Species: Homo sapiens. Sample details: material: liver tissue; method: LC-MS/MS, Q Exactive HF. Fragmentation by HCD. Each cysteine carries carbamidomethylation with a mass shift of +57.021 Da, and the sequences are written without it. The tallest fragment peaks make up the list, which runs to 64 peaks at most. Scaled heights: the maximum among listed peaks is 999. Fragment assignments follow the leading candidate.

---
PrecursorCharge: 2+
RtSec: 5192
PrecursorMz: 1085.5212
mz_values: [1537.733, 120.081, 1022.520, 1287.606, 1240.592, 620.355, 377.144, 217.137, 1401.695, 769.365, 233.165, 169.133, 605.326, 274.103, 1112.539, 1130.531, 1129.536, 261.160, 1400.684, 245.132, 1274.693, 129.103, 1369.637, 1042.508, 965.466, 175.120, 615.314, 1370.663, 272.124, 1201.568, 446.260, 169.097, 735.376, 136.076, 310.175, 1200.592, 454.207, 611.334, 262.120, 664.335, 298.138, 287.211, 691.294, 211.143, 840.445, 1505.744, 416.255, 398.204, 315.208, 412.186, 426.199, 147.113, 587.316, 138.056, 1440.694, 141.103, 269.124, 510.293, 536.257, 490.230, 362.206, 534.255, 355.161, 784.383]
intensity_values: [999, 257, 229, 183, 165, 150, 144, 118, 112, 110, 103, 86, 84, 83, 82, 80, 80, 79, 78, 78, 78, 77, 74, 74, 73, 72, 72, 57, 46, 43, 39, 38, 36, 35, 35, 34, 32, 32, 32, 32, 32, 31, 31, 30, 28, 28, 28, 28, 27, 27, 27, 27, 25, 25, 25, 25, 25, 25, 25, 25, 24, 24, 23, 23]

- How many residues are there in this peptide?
  20 amino acid residues.

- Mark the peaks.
  y1 at 175.120, y5 at 620.355, y6 at 735.376, y8 at 965.466, y9 at 1112.539, y11 at 1240.592, y12 at 1369.637, y13 at 1440.694, y14 at 1537.733, y14²⁺ at 769.365, b2 at 261.160, b3 at 362.206, b5 at 534.255, b6-H2O at 615.314, a2 at 233.165, int PA-CO at 141.103, int PA at 169.097, int DGV at 272.124, int TDG at 274.103, int PAE at 298.138, int PAEG at 355.161, int PAEGA at 426.199, Imm-F at 120.081

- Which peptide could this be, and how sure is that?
  FLTDGVPAEGAFTEDFQGLR
Assignment confidence: 0.90